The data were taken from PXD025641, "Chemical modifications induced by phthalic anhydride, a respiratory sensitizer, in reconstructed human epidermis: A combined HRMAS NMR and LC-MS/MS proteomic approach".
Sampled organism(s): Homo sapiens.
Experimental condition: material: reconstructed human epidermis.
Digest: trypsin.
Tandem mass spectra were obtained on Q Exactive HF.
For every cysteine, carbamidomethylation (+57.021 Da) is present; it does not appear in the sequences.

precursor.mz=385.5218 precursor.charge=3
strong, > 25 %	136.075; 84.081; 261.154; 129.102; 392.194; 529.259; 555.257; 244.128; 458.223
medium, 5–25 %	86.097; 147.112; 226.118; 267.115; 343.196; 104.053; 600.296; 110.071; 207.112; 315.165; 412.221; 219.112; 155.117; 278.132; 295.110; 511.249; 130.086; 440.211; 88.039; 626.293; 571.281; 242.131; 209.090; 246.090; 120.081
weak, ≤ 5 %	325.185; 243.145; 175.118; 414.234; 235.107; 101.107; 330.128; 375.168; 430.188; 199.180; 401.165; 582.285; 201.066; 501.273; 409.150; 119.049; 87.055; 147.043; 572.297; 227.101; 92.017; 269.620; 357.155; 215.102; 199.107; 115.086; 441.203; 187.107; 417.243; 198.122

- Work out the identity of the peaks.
  147.112  y1
261.154  y2
392.194  y3
555.257  y4
278.132  y4^2
626.293  y5
244.128  b2
343.196  b3
458.223  b4
529.259  b5
600.296  b6
129.102  y1-18
130.086  y1-17
243.145  y2-18
375.168  y3-17
269.620  y4-17^2
226.118  b2-18
227.101  b2-17
325.185  b3-18
440.211  b4-18
511.249  b5-18
582.285  b6-18
101.107  a1
572.297  a6
187.107  internal-DV-28
207.112  internal-AY-28
215.102  internal-DV
235.107  internal-AY
246.090  internal-MN
267.115  internal-YM-28
295.110  internal-YM
330.128  internal-DVD
401.165  internal-DVDA
409.150  internal-YMN
84.081  Imm-K-17
87.055  Imm-N
88.039  Imm-D
104.053  Imm-M
136.075  Imm-Y

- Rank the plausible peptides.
  KDVDAAYMNK (0.99)

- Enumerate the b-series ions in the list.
  b2, b3, b4, b5 and b6.